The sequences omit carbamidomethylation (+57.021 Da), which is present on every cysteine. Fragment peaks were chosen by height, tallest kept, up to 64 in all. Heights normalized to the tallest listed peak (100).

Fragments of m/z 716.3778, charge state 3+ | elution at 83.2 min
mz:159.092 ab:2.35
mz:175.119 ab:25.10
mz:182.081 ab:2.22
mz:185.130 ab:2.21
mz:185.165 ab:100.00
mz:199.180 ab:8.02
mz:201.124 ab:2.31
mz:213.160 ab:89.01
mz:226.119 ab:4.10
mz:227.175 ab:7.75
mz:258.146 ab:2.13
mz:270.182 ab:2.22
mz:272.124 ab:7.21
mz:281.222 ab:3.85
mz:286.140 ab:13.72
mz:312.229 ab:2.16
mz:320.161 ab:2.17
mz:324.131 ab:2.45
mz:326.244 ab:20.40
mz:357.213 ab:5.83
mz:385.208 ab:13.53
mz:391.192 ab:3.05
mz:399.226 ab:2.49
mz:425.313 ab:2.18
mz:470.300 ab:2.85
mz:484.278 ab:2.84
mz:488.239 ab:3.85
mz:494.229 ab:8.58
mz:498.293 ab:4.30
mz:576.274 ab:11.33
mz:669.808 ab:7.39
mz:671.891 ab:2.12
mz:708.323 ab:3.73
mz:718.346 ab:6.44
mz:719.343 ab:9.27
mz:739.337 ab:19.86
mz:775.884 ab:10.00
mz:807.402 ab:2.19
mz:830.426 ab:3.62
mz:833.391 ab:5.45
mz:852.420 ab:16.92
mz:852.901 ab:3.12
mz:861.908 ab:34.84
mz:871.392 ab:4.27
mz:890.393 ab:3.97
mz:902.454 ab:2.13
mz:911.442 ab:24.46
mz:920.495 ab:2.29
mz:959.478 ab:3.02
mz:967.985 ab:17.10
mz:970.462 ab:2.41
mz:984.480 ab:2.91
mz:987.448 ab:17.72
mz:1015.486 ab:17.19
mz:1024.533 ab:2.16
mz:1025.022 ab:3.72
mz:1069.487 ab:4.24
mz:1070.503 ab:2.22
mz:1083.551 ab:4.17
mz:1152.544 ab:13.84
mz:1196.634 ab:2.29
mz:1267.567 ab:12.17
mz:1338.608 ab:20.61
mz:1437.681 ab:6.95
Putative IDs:
* VLLVGDLVADHYIYGQTDR	99%
Modifications: none
Chemical formula: C97H151N25O30
Mass error: +2.7 ppm
Backbone bonds with an ion: 16 of 18
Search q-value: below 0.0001
Protein match: D-beta-D-heptose 7-phosphate kinase (MXAN_4710, Q1D3A1)
Taxon: Myxococcus xanthus
Measured neutral mass: 2146.112 Da
Interpreted peaks:
  175.119 y1
  391.192 y3
  576.274 y5
  739.337 y6
  852.420 y7
  1015.486 y8
  1152.544 y9
  1267.567 y10
  1338.608 y11
  669.808 y11^2
  1437.681 y12
  719.343 y12^2
  775.884 y13^2
  833.391 y14^2
  861.908 y15^2
  911.442 y16^2
  967.985 y17^2
  1024.533 y18^2
  213.160 b2
  326.244 b3
  425.313 b4
  852.901 y15-H2O^2
  959.478 y17-NH3^2
  920.495 b17-H2O^2
  185.165 a2
  199.180 internal-LL-CO
  227.175 internal-LL
  270.182 internal-LVG
  272.124 internal-VGD
  286.140 internal-GDL
  324.131 internal-ADH
  385.208 internal-LVGD
  399.226 internal-DLVA

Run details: The specimen is from Myxococcus xanthus DK 1622. Conditions of this sample: strain: DK1622 derivative. Peptides were produced with trypsin as the protease. Mass spectrometer: Q Exactive.